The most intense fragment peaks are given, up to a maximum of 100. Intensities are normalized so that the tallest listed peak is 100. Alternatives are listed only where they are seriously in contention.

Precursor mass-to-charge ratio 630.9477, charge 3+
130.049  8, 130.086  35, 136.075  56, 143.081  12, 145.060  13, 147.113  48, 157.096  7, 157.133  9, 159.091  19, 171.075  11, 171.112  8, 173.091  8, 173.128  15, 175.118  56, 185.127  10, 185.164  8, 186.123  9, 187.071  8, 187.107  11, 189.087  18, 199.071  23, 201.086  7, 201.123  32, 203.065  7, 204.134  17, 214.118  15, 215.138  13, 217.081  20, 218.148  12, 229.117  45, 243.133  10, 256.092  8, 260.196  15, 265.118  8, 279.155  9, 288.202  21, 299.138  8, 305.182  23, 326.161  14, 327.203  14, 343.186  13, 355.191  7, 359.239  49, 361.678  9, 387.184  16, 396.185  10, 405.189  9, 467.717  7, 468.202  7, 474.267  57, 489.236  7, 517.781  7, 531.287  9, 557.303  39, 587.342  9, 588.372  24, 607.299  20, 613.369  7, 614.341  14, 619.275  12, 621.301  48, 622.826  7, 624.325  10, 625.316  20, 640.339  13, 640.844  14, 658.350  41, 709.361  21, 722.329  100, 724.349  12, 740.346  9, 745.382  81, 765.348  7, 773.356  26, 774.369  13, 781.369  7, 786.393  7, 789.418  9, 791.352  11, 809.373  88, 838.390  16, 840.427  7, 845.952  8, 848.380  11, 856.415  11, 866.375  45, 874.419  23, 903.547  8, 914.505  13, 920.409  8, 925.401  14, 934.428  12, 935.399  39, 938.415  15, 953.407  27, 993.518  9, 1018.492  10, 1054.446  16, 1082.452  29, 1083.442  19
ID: WRYTN[+0.9840]SGSESTM[+15.9949]DAIR 98%
Precursor error: -0.1 ppm | Cleavages seen: 12 of 15 | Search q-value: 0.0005 | Measured neutral mass: 1889.821 Da
Assigned peaks:
136.075: imm. Y
159.091: imm. W
175.118: y1+
288.202: y2+
326.161: b2-NH3+
343.186: b2+
359.239: y3+
361.678: y6++
468.202: b8-H2O++
474.267: y4+
557.303: y5-CH4SO+
607.299: b4+
621.301: y5+
658.350: y6-CH4SO+
722.329: b5+
745.382: y7-CH4SO+
791.352: b6-H2O+
866.375: b7+
874.419: y8-CH4SO+
920.409: y8-H2O+
935.399: b8-H2O+
938.415: y8+
953.407: b8+
1082.452: b9+

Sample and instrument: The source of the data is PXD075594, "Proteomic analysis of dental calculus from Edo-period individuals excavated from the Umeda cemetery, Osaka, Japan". Calculus (<10 mg) decalcified with EDTA (Tryps-IN protocol); EDTA supernatant and washed pellet fractions digested with trypsin and Lys-C, C18 StageTip cleanup; LC-MS/MS on Orbitrap Q Exactive Plus. Sample conditions: organism: Homo sapiens; material: dental calculus (archaeological). Digestion: trypsin. The measurements used Q Exactive Plus as the mass spectrometer and HCD for fragmentation.